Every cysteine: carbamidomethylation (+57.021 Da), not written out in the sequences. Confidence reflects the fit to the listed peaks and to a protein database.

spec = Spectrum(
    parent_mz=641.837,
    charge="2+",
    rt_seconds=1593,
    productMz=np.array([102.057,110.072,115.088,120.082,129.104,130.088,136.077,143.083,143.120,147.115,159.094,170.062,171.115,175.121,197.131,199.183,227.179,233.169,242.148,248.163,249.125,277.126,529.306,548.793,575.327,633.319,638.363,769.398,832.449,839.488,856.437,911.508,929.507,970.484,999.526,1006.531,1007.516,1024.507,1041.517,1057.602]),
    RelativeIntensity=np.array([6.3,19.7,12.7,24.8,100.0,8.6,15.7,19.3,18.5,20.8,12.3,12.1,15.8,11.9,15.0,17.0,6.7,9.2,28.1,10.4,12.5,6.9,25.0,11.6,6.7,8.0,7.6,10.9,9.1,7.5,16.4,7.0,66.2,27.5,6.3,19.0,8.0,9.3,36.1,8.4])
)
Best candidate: AAVANSMNYLTK [0.99]
Chemical formula: C55H91N15O18S | Monoisotopic mass: 1281.6387 Da | Matched intensity: 48% | Cleavages seen: 8 of 11 | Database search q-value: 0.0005 | Species: Homo sapiens
Identified fragments:
m/z 115.088: a_2
m/z 129.104: y_1-H2O
m/z 130.088: y_1-NH3
m/z 136.077: Imm-Y
m/z 143.083: b_2
m/z 147.115: y_1
m/z 242.148: b_3
m/z 248.163: y_2
m/z 633.319: precursor-NH3^2
m/z 638.363: y_5
m/z 769.398: y_6
m/z 856.437: y_7
m/z 970.484: y_8
m/z 1024.507: y_9-NH3
m/z 1041.517: y_9

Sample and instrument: The sample derives from Homo sapiens. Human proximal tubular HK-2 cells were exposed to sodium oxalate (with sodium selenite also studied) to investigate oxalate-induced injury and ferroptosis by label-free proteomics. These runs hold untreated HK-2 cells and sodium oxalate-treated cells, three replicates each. Recorded for this sample: strain: HK-2; material: cells. Proteolysis: trypsin. Acquired on Q Exactive with HCD.